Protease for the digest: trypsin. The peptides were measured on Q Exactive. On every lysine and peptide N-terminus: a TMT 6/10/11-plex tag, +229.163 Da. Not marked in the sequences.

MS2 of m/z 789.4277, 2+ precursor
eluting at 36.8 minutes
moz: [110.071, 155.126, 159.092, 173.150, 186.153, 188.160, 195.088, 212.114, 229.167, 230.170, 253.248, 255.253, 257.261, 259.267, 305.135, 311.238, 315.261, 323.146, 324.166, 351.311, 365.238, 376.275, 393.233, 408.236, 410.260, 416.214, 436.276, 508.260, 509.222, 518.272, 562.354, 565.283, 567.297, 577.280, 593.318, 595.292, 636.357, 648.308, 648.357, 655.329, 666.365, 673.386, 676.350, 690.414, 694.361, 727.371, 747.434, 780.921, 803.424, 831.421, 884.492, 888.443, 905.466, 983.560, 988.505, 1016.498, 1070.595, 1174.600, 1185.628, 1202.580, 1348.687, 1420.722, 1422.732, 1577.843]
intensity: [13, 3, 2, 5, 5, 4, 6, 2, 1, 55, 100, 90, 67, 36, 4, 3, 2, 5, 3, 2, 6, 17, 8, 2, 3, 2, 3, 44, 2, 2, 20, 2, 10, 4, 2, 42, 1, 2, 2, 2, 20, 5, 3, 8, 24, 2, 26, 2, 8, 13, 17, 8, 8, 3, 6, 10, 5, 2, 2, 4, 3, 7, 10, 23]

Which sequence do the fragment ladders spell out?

The 2+ precursor ion, m/z 789.4277, has neutral mass 1576.841 Da.

The y series is read from the C-terminus and starts from water plus a proton (19.018):
y1 376.275: +357.257 = K(+229.16)
y2 562.354: +186.079 = W
y3 690.414: +128.060 = Q
y4 747.434: +57.020 = G
y5 884.492: +137.058 = H
y6 983.560: +99.068 = V
y7 1070.595: +87.035 = S
y8 1185.628: +115.033 = D
Last y -> MH+ (whole peptide): 392.22 = Y with the terminal +229.16

Series: b; read from: N-terminus; start: a proton (1.007):
b1 393.233: +392.226 = Y with the terminal +229.16
b2 508.260: +115.027 = D
b3 595.292: +87.032 = S
b4 694.361: +99.069 = V
b5 831.421: +137.060 = H
b6 888.443: +57.022 = G
b7 1016.498: +128.055 = Q
b8 1202.580: +186.082 = W
Spacing between the final b ion and MH+ minus water: 357.26 = K(+229.16)

The matching peptide is YDSVHGQWK; 1576.840 Da is its calculated mass.

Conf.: very strong
Matched peaks: 230.170 [intact tag], 508.260 [b2], 595.292 [b3], 747.434 [y4], 694.361 [b4], 1577.843 [precursor], 562.354 [y2], 666.365 [a4], 884.492 [y5], 376.275 [y1], 831.421 [b5], 110.071 [immonium H], 567.297 [a3], 1016.498 [b7], 690.414 [y3], 888.443 [b6], 803.424 [a5], 393.233 [b1], 988.505 [a7], 365.238 [a1], 323.146 [int. HGQ], 1070.595 [y7], 673.386 [y3-NH3], 577.280 [b3-H2O], 1202.580 [b8], 676.350 [b4-H2O], 983.560 [y6], 324.166 [int. SVH], 416.214 [b5^2], 1185.628 [y8], 593.318 [y8^2], 780.921 [precursor-NH3^2], 159.092 [immonium W], 509.222 [int. HGQW]